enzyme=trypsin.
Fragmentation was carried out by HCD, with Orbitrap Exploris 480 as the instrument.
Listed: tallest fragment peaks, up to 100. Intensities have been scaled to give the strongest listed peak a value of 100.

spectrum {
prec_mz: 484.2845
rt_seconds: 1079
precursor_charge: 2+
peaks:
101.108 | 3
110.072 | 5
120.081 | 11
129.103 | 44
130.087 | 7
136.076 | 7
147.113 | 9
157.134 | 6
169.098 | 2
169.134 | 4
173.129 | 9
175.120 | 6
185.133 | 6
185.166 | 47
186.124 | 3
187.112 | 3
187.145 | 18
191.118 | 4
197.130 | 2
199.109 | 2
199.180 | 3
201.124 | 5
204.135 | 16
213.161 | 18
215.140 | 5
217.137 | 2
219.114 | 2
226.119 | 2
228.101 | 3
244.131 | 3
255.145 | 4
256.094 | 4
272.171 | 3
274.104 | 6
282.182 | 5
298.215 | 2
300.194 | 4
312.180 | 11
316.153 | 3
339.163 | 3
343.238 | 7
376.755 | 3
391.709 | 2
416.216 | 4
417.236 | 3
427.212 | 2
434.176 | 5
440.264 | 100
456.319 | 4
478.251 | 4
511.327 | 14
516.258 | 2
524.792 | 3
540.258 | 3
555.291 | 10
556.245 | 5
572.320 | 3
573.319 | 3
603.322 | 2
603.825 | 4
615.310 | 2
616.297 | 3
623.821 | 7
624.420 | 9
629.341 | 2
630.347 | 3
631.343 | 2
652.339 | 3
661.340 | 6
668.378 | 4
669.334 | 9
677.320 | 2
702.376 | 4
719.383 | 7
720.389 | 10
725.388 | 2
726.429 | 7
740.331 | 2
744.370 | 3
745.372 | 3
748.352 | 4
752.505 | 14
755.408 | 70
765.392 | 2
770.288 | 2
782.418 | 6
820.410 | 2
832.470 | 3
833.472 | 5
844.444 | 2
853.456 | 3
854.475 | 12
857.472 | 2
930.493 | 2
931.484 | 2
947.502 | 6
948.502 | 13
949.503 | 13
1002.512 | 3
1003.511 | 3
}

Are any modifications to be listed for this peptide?
No.

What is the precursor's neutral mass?
It is 966.554 Da, since (m/z − 1.00728) × 2 gives that value.

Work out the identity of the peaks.
440.264 y4; 755.408 y7; 185.166 a2; 213.161 b2; 854.475 y8; 555.291 y5; 175.120 y1; 282.182 b3-H2O; 668.378 y6; 255.145 y2-NH3; 300.194 b3; 316.153 int. SID; 272.171 y2

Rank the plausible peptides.
IVSIDPAPR [almost certain]
Another precursor seems to contribute: KDGTVDIFRPDGK, 3+, precursor 483.26. Ions: 147.113 y1; 204.135 y2; 244.131 b2; 416.216 y4; 572.320 y5; 616.297 b6; 719.383 y6; 832.470 y7; 947.502 y8